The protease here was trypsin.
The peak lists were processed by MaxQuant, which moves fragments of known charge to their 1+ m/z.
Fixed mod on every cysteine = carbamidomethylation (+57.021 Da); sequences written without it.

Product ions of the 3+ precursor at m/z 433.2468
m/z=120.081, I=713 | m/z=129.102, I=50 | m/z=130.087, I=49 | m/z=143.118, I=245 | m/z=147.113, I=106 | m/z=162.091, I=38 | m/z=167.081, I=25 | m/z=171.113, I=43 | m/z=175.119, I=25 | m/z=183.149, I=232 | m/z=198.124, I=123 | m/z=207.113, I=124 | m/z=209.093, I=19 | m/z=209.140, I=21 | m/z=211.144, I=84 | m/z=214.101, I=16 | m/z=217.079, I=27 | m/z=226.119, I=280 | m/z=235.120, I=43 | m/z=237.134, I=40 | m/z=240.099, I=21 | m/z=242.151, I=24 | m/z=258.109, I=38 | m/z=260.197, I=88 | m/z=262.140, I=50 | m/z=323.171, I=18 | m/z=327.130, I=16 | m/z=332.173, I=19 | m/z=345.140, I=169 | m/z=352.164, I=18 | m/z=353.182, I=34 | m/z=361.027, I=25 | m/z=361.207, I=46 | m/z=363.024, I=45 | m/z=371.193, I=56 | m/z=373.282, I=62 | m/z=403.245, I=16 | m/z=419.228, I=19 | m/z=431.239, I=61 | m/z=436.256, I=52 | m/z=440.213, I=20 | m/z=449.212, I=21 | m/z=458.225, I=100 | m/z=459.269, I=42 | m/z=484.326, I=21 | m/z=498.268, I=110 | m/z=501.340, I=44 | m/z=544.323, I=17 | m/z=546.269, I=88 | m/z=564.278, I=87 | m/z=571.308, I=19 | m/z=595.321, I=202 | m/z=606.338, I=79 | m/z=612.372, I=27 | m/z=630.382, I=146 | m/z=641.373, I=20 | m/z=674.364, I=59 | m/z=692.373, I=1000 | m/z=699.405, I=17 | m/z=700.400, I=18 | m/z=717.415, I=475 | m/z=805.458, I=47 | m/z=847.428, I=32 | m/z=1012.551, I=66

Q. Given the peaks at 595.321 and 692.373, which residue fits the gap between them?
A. Gap: 97.052 | Match: proline (P) | Residue mass: 97.053

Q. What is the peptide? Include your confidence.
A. GLPQPLPPHVDK
How sure: almost certain
Other contenders: none found

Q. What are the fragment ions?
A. 129.102: y1-H2O, 130.087: y1-NH3, 143.118: a2, 147.113: y1, 171.113: b2, 262.140: y2, 323.171: internal-PQP, 332.173: internal-PPH, 352.164: internal-HVD, 361.207: y3, 431.239: internal-PPHV, 436.256: internal-LPQP, 449.212: internal-PHVD, 498.268: y4, 546.269: internal-PPHVD, 595.321: y5, 641.373: internal-PLPPHV, 674.364: y6-H2O, 692.373: y6, 805.458: y7, 1012.551: y9-H2O

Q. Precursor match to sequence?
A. Calc. m/z 433.2470, error -0.3 ppm.

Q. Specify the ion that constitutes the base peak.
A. Assignment for m/z 692.373: y6, i.e. the last 6 residues (PPHVDK), charge 1+.